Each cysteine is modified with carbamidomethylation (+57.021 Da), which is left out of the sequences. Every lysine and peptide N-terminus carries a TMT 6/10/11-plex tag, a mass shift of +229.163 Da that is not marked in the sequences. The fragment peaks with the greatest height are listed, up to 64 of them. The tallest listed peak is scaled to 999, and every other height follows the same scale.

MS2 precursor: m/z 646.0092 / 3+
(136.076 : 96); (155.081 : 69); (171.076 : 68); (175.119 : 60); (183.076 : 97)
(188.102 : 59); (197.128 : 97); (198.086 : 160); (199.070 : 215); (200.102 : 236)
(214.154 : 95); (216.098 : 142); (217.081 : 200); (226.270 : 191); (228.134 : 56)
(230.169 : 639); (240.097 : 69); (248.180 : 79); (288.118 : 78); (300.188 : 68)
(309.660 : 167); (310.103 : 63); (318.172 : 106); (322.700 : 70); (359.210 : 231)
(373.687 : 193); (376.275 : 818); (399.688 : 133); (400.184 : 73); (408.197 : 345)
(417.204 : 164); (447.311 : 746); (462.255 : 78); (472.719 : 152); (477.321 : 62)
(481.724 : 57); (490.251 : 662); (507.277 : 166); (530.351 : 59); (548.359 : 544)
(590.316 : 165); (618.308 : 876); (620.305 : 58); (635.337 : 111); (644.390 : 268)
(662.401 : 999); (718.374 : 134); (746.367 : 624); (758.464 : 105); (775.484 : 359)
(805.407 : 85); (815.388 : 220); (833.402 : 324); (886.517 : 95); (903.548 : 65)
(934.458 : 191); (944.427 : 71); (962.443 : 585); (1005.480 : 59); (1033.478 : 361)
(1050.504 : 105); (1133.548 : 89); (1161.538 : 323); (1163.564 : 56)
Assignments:
- QS-CO internal, 188.102
- QS-H2O internal, 198.086
- SE-H2O internal, 199.070
- AQ internal, 200.102
- QS internal, 216.098
- SE internal, 217.081
- IN internal, 228.134
- whole tag, 230.169
- SEA internal, 288.118
- y4-H2O++, 322.700
- b1, 359.210
- y1, 376.275
- y2, 447.311
- a2, 462.255
- b2, 490.251
- y3-H2O, 530.351
- y3, 548.359
- a3, 590.316
- b3, 618.308
- y4-H2O, 644.390
- y4, 662.401
- a4, 718.374
- b4, 746.367
- y5-NH3, 758.464
- y5, 775.484
- a5, 805.407
- b5-H2O, 815.388
- b5, 833.402
- y6-NH3, 886.517
- y6, 903.548
- b6-H2O, 944.427
- b6, 962.443
- a7, 1005.480
- b7, 1033.478
- a8, 1133.548
- b8, 1161.538
First choice: EMQQSEAQINTAK, probability 0.99
Formula: C75[13C]8H140N20[15N]2O28S
Theoretical neutral mass: 1935.0137 Da
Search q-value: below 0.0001
From protein: Probable ATP-dependent RNA helicase DDX27 (DDX27, Q96GQ7)
Species: Homo sapiens
Observed mass: 1935.006 Da
Residues whose order the peaks leave open: none

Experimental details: The sample was prepared from Homo sapiens. Sample conditions: strain: SaOS-2; material: osteosarcoma cells; tmt mix: MST4 overexpression and empty vector control, three replicates each. Proteins were proteolysed with trypsin. MS2 spectra: HCD, acquired on Orbitrap Fusion.